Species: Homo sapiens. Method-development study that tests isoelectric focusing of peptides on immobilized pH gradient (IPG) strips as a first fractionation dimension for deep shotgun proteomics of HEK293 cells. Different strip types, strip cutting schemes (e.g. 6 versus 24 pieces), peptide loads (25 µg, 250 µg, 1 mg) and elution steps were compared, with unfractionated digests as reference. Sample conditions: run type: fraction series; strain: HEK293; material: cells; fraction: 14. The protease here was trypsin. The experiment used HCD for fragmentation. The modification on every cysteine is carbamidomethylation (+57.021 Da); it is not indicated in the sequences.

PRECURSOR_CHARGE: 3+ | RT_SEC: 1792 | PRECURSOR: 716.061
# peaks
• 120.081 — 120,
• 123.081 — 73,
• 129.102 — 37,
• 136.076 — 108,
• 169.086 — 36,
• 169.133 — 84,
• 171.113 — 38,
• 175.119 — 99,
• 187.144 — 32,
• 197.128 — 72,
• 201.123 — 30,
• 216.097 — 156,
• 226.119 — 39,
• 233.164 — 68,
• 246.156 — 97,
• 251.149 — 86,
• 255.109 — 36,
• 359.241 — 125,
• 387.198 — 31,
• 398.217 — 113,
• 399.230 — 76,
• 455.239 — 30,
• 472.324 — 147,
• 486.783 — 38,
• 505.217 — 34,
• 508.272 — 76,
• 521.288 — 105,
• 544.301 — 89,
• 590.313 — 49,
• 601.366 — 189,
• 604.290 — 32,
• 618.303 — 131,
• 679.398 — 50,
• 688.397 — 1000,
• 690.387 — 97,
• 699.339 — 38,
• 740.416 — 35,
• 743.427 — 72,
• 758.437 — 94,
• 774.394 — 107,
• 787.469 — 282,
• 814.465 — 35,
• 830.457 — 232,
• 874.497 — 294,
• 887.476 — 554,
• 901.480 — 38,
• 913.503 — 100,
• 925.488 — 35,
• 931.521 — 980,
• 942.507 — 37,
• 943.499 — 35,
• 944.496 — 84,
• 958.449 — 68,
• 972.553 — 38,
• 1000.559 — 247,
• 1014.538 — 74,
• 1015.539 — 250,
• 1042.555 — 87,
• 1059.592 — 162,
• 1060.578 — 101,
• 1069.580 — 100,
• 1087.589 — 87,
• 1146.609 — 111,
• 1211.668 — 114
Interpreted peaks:
- y1, 175.119
- y2, 246.156
- y3, 359.241
- y4, 472.324
- y5, 601.366
- y6, 688.397
- y7, 787.469
- y8, 874.497
- y9, 931.521
- y11, 1146.609
- b4, 455.239
- b5, 618.303
- b7, 830.457
- b8, 887.476
- b9, 1000.559
- b10, 1087.589
- b10(2+), 544.301
- y9-H2O, 913.503
- y10-NH3, 1042.555
- y10-H2O(2+), 521.288
- b10-H2O, 1069.580
- a2, 233.164
- a10, 1059.592
- int LG, 171.113
- int LS, 201.123
- int SQ, 216.097
- int FGHY, 505.217
- immonium F, 120.081
- immonium Y, 136.076
Candidate: IFGHYVLGLSQGSVSEILAR, 0.99
Molecular formula: C98H156N26O28; Stretches of unproven order: I1-H4, V6-L7